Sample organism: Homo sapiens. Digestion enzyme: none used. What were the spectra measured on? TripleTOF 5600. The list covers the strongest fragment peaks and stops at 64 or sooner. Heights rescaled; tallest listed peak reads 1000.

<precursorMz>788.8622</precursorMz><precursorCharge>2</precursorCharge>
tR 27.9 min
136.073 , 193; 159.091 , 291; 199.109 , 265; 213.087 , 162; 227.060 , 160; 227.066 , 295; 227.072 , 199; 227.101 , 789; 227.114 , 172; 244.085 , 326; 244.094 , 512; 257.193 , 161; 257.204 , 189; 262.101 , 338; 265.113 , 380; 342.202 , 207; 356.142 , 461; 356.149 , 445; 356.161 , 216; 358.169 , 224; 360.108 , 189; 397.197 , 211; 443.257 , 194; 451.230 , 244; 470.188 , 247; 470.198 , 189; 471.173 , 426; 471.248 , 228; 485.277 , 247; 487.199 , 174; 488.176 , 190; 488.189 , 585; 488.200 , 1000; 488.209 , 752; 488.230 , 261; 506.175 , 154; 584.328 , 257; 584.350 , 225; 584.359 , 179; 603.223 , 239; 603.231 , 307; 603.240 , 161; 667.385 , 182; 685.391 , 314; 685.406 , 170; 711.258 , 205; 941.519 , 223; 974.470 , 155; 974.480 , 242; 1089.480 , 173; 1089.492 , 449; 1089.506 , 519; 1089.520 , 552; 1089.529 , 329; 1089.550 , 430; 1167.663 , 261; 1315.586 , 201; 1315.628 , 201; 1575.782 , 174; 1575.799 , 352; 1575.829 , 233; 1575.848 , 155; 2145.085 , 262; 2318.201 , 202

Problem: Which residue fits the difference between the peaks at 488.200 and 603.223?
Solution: Gap of 115.023 observed, consistent with residue mass 115.027 for aspartate (D).

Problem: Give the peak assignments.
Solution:
262.101 y(2) +EN
488.200 y(4) +PE
603.223 y(5) +D
358.169 b(3) +NKD
471.248 b(4) +L
584.350 b(5) +L
685.391 b(6) +T
974.480 b(8) +CW
1089.506 b(9) +D
1315.586 b(11) +PE
244.094 y(2)-H2O
470.188 y(4)-H2O
471.173 y(4)-NH3
667.385 b(6)-H2O
443.257 a(4)
342.202 internal DLL
356.142 internal PEE
506.175 internal TCWD
159.091 immonium W

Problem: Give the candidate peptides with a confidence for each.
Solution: NKDLLTCWDPEEN
Probability: 99%

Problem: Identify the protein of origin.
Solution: HLA class II histocompatibility antigen, DM beta chain (HLA-DMB, P28068), residues 47 to 59.

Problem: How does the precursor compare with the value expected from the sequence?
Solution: Expected m/z 788.8510; deviation +14.1 ppm.